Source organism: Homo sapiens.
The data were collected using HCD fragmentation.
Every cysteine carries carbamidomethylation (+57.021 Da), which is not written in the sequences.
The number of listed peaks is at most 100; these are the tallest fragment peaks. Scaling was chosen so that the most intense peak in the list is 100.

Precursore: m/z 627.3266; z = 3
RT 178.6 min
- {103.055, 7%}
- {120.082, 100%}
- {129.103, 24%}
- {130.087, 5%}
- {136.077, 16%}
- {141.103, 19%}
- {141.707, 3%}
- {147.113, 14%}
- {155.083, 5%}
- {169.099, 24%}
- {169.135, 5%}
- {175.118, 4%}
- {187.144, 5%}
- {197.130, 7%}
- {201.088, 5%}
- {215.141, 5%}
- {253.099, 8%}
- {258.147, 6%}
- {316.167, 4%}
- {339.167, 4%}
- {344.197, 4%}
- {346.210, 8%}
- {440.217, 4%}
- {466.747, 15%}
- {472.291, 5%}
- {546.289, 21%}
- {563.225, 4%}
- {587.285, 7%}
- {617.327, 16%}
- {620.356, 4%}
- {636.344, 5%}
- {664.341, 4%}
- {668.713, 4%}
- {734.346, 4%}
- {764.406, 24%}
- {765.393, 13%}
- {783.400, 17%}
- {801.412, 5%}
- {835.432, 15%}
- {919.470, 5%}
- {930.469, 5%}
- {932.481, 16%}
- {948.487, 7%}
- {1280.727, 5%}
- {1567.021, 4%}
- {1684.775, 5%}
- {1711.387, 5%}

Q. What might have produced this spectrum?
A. EAEKPVFFPAFAAEAQK
Certainty: firm

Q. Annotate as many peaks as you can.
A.
m/z 120.082: Imm-F
m/z 129.103: y1-H2O
m/z 130.087: y1-NH3
m/z 141.103: internal PA-CO
m/z 147.113: y1
m/z 169.099: internal PA
m/z 169.135: internal PV-CO
m/z 197.130: internal PV
m/z 201.088: b2
m/z 258.147: y2-NH3
m/z 316.167: internal FPA
m/z 344.197: internal PVF
m/z 346.210: y3
m/z 440.217: b4-H2O
m/z 466.747: y9^2
m/z 472.291: internal KPVF
m/z 546.289: y5
m/z 587.285: internal PAFAAE
m/z 617.327: y6
m/z 783.400: b7-H2O
m/z 801.412: b7
m/z 835.432: y8
m/z 930.469: b8-H2O
m/z 932.481: y9
m/z 948.487: b8

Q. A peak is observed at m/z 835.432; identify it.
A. The signal at m/z 835.432 is annotated y8: the last 8 residues (AFAAEAQK), charge 1+.

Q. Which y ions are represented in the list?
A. y1, y3, y5, y6, y8 and y9.

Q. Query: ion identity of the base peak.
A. Peak at m/z 120.082, assigned Imm-F: the immonium ion of phenylalanine.

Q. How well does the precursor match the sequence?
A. We calculate m/z 627.3245, so the error is +3.4 ppm.